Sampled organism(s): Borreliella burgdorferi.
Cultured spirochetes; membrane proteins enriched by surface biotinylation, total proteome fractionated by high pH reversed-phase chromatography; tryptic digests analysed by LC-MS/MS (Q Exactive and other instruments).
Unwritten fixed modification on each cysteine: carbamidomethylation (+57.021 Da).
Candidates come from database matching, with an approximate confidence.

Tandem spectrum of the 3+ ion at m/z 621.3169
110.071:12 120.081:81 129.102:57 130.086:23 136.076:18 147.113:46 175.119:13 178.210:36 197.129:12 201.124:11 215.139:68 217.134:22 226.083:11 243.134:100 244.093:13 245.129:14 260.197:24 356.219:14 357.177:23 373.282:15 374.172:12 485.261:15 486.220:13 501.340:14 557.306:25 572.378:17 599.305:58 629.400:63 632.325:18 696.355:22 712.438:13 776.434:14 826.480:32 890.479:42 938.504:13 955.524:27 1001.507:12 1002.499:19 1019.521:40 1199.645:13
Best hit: IELENPFENM[+15.9949]GAQLLK, probability 0.99
PTMs: oxidation on M10; Calculated monoisotopic mass: 1860.9292 Da; Precursor mass error: -0.2 ppm; Explained intensity: 87%; Bond coverage: 14 of 15; Neutral mass: 1860.929 Da; Residues the ladder does not order: I1-E2
Peak annotations:
| m/z | ion |
|---|---|
| 147.113 | y1 |
| 260.197 | y2 |
| 373.282 | y3 |
| 501.340 | y4 |
| 572.378 | y5 |
| 629.400 | y6 |
| 776.434 | y7 |
| 890.479 | y8 |
| 1019.521 | y9 |
| 632.325 | y11++ |
| 243.134 | b2 |
| 356.219 | b3 |
| 485.261 | b4 |
| 599.305 | b5 |
| 696.355 | b6 |
| 129.102 | y1-H2O |
| 130.086 | y1-NH3 |
| 712.438 | y7-CH4SO |
| 826.480 | y8-CH4SO |
| 955.524 | y9-CH4SO |
| 1001.507 | y9-H2O |
| 1002.499 | y9-NH3 |
| 1199.645 | y11-CH4SO |
| 215.139 | a2 |
| 217.134 | int(PF-CO) |
| 226.083 | int(EN-H2O) |
| 244.093 | int(EN) |
| 245.129 | int(PF) |
| 357.177 | int(LEN) |
| 374.172 | int(PFE) |
| 486.220 | int(ELEN) |
| 120.081 | Imm-F |